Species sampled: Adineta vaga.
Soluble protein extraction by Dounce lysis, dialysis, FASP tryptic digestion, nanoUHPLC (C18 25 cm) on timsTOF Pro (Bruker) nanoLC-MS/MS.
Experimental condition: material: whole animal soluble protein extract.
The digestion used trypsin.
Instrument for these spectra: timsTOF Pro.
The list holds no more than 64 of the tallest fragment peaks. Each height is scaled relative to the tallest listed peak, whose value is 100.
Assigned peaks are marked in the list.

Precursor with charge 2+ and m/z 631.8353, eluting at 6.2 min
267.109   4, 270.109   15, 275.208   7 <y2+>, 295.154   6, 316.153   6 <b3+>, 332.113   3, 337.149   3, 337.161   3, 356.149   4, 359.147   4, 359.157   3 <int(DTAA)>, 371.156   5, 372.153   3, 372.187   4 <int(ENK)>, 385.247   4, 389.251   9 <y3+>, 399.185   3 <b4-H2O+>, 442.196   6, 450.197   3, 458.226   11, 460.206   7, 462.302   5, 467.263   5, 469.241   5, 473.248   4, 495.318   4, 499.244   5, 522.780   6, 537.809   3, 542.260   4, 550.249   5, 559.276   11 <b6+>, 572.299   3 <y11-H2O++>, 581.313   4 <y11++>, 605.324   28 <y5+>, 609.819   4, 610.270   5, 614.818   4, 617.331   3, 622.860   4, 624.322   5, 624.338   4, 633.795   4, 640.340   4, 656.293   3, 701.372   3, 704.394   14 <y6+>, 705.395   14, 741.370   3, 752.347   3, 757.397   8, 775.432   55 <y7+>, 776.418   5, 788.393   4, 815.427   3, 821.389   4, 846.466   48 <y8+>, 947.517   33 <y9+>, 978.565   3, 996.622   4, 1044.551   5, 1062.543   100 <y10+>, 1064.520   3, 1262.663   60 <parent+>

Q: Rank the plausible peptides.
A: TVDTAAVSENKK
Probability: 99%

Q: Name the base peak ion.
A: The peak at m/z 1062.543 belongs to y10+, i.e. the last 10 residues (DTAAVSENKK), charge 1+.

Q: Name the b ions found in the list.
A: b3 and b6.

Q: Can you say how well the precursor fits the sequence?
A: The computed m/z is 631.8330; the error is therefore +3.7 ppm.